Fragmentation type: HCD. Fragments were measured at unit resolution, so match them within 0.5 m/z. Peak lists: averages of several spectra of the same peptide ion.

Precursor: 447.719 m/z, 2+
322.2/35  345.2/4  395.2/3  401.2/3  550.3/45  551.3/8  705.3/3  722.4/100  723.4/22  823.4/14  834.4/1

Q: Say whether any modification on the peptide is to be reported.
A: None.

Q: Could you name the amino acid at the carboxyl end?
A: The residue is arginine (R).

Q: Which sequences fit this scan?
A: ATGDVEFR [high, 99%]

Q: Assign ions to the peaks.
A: y2 = 322.2 | b4 = 345.2 | y4 = 550.3 | y4 isotope = 551.3 | y6-NH3 = 705.3 | y6 = 722.4 | y6 isotope = 723.4 | y7 = 823.4

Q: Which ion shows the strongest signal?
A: That peak, m/z 722.4, is y6: the last 6 residues (GDVEFR), charge 1+.

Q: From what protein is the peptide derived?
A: ATP-dependent lipid A-core flippase (msbA, P60752), residues 338 to 345.

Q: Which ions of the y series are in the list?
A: y2, y4, y6 and y7.

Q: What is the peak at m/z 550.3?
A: Ion y4 is the peak at m/z 550.3: the last 4 residues (VEFR), charge 1+.